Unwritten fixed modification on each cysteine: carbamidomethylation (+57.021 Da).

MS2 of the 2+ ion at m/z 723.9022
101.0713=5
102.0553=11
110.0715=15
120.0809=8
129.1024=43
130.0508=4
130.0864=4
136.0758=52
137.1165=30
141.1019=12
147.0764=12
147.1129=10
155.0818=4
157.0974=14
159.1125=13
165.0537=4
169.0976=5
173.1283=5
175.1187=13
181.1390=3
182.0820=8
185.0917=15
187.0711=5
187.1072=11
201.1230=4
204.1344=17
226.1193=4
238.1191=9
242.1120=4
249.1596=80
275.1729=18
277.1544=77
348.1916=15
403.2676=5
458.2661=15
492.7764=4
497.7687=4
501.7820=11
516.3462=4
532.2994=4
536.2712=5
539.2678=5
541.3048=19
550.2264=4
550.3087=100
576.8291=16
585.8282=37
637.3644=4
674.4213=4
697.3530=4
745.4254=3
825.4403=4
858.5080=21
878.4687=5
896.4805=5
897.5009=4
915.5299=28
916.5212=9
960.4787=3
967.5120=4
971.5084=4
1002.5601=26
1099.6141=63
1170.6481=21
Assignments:
- 147.1129: y1 +K
- 204.1344: y2 +G
- 275.1729: y3 +A
- 403.2676: y4 +K
- 516.3462: y5 +L
- 674.4213: y7 +GT
- 858.5080: y9 +PS
- 915.5299: y10 +G
- 458.2661: y10++
- 1002.5601: y11 +S
- 501.7820: y11++
- 1099.6141: y12 +P
- 550.3087: y12++
- 1170.6481: y13 +A
- 585.8282: y13++
- 277.1544: b2 +YL
- 348.1916: b3 +A
- 129.1024: y1-H2O
- 130.0864: y1-NH3
- 187.1072: y2-NH3
- 492.7764: y11-H2O++
- 541.3048: y12-H2O++
- 576.8291: y13-H2O++
- 249.1596: a2
- 141.1019: internal AP-CO
- 155.0818: internal GP
- 157.0974: internal PS-CO
- 169.0976: internal AP
- 185.0917: internal PS
- 242.1120: internal PSG
- 136.0758: imm(Y)
Rank 1: YLAPSGPSGTLKAGK
Probability correct: 99%
Mods: none | Formula: C65H107N17O20 | Precursor mass error: +1.4 ppm | Matched intensity: 77% | Cleavages seen: 11 of 14 | Protein: Fascin (FSCN1, Q16658) | Residues whose order the peaks leave open: Y1-L2, P7-S8, G9-T10

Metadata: Species of origin: Homo sapiens. Conditions of this sample: material: cell lysate; method: SILAC, Q Exactive; silac pair: MCF-10A vs MCF-7. Digestion enzyme: trypsin. Fragmentation: HCD.